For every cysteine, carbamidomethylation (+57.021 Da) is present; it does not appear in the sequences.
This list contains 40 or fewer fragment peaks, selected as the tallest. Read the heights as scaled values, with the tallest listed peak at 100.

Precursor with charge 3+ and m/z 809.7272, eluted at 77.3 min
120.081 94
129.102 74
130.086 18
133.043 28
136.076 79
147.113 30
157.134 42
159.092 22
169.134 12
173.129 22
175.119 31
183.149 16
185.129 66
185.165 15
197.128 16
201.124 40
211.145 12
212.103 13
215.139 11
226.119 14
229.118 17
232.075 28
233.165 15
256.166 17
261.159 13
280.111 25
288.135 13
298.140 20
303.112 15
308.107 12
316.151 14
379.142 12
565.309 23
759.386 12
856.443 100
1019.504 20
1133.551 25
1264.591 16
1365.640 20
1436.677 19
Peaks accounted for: {"856.443": "y8", "120.081": "imm. F", "136.076": "imm. Y", "185.129": "b2", "157.134": "a2", "201.124": "SL internal", "175.119": "y1", "133.043": "imm. C(cam)", "232.075": "AC internal", "1133.551": "y10", "280.111": "CF-CO internal", "565.309": "y5", "173.129": "SL-CO internal", "1019.504": "y9", "1365.640": "y12", "298.140": "LDS-H2O internal", "1436.677": "y13", "256.166": "b3", "229.118": "LD internal", "1264.591": "y11", "233.165": "FL-CO internal", "303.112": "AAC internal", "316.151": "LDS internal", "261.159": "FL internal", "759.386": "y7", "379.142": "ACF internal", "308.107": "CF internal"}
Suggested sequence: LAACFLDSLATMNYPGHGYGIR - 99%
Modified residues: only the fixed ones
Precursor error: +3.6 ppm
Intensity explained: 76%
Bonds covered: 11 of 21
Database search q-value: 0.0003
Taxon: Treponema denticola
Neutral mass: 2426.160 Da
Residues the ladder does not order: L1-A2, C4-L9, G16-H17, G18-I21

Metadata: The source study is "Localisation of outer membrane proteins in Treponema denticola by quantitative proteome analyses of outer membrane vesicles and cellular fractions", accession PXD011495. Sample species: Treponema denticola ATCC 35405. Sample conditions: strain: ATCC 35405. The digesting enzyme was trypsin. Mass spectrometer: Q Exactive. Fragmentation method: HCD.